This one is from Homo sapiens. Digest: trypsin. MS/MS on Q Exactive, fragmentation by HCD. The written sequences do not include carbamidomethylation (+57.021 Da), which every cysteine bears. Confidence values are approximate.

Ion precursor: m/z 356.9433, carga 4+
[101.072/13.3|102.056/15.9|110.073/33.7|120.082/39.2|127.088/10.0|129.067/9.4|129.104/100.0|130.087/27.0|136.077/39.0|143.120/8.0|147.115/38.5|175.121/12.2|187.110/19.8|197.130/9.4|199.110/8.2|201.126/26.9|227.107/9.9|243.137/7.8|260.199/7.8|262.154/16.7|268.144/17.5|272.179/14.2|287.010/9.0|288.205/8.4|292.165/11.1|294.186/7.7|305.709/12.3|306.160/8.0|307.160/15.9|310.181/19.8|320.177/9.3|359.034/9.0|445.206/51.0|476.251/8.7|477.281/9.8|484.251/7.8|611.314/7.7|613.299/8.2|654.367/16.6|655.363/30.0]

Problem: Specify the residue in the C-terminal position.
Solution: Lysine [K].

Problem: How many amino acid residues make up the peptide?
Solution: A total of 11 residues.

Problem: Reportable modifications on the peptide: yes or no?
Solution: No, none.

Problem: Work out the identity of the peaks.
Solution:
147.115 → y1 +K
310.181 → y2 +Y
476.251 → y7++
320.177 → b2 +YR
611.314 → b5 +PGH
306.160 → b5++
445.206 → b7++ +YD
129.104 → y1-H2O
130.087 → y1-NH3
110.073 → immonium H
136.077 → immonium Y

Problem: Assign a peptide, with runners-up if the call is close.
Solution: YRPGHYDILYK [0.99]

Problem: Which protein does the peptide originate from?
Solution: Ubiquitin thioesterase OTUB1 (OTUB1, Q96FW1), residues 261 to 271.

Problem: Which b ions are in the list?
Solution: b2, b5 and b7.

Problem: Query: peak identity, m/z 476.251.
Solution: The ion y7++ accounts for m/z 476.251: the last 7 residues (HYDILYK), charge 2+.

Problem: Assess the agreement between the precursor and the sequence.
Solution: Expected m/z 356.9385; deviation +13.5 ppm.